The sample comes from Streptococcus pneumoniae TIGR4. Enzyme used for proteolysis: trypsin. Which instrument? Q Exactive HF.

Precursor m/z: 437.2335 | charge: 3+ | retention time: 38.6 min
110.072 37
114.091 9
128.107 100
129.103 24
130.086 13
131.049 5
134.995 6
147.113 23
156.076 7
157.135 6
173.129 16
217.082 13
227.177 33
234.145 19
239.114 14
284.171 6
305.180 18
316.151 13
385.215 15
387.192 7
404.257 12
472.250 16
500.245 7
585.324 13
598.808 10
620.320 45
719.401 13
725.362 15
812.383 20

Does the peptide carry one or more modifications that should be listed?
No, nothing to report.

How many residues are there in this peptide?
11 residues long.

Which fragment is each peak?
mz,ion
147.113,y1
284.171,y2
385.215,y3
500.245,y4
725.362,y6
598.808,y10^2
585.324,b5
129.103,y1-H2O
130.086,y1-NH3
173.129,a2
472.250,SLRD internal
110.072,imm H

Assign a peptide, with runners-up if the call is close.
LSLRDPQDTHK, 99%

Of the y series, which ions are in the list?
y1, y2, y3, y4, y6 and y10.

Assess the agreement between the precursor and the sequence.
Calc. m/z 437.2335, error 0.0 ppm.